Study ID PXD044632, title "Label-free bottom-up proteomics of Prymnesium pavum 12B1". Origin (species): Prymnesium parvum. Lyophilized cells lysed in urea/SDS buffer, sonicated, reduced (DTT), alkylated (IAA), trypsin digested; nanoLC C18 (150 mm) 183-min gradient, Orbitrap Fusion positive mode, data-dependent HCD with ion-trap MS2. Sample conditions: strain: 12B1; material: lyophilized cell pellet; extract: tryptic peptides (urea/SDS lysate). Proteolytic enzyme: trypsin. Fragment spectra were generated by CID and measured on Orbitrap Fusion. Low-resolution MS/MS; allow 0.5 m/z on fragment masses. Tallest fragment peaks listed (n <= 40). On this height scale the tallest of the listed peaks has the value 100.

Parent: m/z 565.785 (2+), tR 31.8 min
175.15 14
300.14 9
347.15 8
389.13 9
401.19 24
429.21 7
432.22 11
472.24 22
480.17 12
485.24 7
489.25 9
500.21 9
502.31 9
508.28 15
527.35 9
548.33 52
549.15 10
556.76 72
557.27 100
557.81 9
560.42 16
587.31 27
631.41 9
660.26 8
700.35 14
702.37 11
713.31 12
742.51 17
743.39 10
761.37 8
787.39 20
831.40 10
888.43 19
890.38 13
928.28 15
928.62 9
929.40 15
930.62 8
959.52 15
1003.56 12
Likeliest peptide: AEVEAAAAAEAK
Conf.: 0.99
Alternatives: none
Modified residues: none
Molecular formula: C47H79N13O19
Theoretical neutral mass: 1129.5615 Da
Intensity explained: 32%
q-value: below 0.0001
Source protein: EF-hand domain-containing protein (AB1Y20_017084, A0AB34I8J4)
Location: 857-868
Organism: Prymnesium parvum
Peak labels: precursor-H2O^2 at 556.76; a4 or y4-NH3 at 401.19; a5 or y5-NH3 at 472.24; y6 at 560.42; b8 at 713.31; y8 at 702.37; y9 at 831.40; y5 at 489.25; y7 at 631.41; b5 at 500.21; b3 at 300.14; y3 at 347.15; b4 at 429.21